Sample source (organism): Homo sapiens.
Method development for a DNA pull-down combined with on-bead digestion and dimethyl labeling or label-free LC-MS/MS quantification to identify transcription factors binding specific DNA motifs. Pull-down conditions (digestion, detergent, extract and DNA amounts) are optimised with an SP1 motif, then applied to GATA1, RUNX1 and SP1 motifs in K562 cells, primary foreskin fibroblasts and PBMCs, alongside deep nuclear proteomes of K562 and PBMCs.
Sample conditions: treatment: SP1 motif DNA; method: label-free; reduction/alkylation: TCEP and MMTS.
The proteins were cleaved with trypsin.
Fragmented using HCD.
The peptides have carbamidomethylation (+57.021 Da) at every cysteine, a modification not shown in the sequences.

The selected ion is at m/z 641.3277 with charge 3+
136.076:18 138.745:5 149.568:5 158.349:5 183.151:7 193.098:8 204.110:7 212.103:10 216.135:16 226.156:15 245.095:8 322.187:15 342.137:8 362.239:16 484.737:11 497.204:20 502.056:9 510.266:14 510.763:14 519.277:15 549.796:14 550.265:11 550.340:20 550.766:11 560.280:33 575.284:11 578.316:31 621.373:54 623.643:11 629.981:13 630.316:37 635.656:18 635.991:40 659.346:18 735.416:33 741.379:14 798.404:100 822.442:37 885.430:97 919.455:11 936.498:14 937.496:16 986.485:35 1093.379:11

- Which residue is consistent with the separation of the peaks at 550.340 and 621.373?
  Observed 71.033, residue mass 71.037, matched to alanine (A).

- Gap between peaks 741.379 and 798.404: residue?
  A difference of 57.025 is observed; it matches glycine (G), residue mass 57.021.

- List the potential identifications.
  KPNPLANSNTSGYSESKK
How sure: 99%
Other possibilities: n/a

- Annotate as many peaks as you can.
  - immonium Y, 136.076
- PN internal, 212.103
- SK internal, 216.135
- b_2, 226.156
- b_3-H2O, 322.187
- y_3, 362.239
- y_9-H2O^2, 484.737
- b_10-H2O^2, 510.266
- b_10-NH3^2, 510.763
- b_10^2, 519.277
- b_5, 550.340
- y_10^2, 550.766
- y_5, 578.316
- b_6, 621.373
- p-NH3^3, 635.656
- p-NH3^3 M+1, 635.991
- b_7, 735.416
- y_6, 741.379
- y_7, 798.404
- b_8, 822.442
- y_8, 885.430
- b_9-NH3, 919.455
- b_9, 936.498
- b_9 M+1, 937.496
- y_9, 986.485

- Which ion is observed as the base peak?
  Peak at m/z 798.404, assigned y_7: the last 7 residues (GYSESKK), charge 1+.

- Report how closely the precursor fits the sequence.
  The computed m/z is 641.3253; the error is therefore +3.7 ppm.

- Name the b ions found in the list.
  b2, b5, b6, b7, b8, b9 and b10.